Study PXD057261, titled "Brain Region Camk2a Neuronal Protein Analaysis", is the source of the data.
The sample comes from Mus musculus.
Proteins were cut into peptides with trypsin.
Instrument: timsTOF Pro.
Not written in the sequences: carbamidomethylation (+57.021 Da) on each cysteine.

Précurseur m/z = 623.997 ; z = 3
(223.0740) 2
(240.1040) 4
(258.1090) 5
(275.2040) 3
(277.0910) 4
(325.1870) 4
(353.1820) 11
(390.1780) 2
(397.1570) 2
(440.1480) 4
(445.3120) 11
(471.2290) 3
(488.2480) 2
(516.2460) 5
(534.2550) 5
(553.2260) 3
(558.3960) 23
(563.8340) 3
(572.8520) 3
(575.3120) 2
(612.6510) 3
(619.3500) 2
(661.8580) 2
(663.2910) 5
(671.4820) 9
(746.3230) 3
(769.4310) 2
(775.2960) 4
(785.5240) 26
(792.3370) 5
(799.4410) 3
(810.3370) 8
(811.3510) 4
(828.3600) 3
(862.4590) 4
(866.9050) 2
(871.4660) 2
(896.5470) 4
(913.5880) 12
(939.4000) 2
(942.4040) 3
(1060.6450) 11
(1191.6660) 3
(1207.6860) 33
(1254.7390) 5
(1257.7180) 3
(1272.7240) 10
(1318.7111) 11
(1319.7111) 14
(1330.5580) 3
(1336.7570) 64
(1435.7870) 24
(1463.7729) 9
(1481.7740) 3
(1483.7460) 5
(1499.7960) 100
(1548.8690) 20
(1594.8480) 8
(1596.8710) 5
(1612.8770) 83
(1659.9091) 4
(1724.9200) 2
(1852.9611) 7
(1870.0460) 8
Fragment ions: y2 +KK = 275.2040; y4 +GI = 445.3120; y5 +L = 558.3960; y6 +I = 671.4820; y7 +N = 785.5240; y8 +Q = 913.5880; y9 +F = 1060.6450; y10 +M(+15.99) = 1207.6860; y12 +YE = 1499.7960; y13 +L = 1612.8770; b2 +EQ = 258.1090; b4 +LY = 534.2550; b5 +E = 663.2910; b6 +M(+15.99) = 810.3370; y8-NH3 = 896.5470; y11-CH4SO = 1272.7240; y11-H2O = 1318.7111; y11-NH3 = 1319.7111; y12-CH4SO = 1435.7870; y12-H2O = 1481.7740; y13-CH4SO = 1548.8690; y13-H2O = 1594.8480; y14-NH3++ = 862.4590; b3-H2O = 353.1820; b4-H2O = 516.2460; b7-H2O = 939.4000; int(FQN) = 390.1780; int(YEM(+15.99)) = 440.1480
Likeliest peptide: EQLYEM(+15.99)FQNILGIKK (0.99)
Modifications: oxidation on M6; Backbone bonds with an ion: 11 of 14; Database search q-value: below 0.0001; Source protein: Calcium-dependent secretion activator 1 (Cadps, Q80TJ1); Position in protein: 269-283; Species: Mus musculus; Precursor neutral mass: 1868.969 Da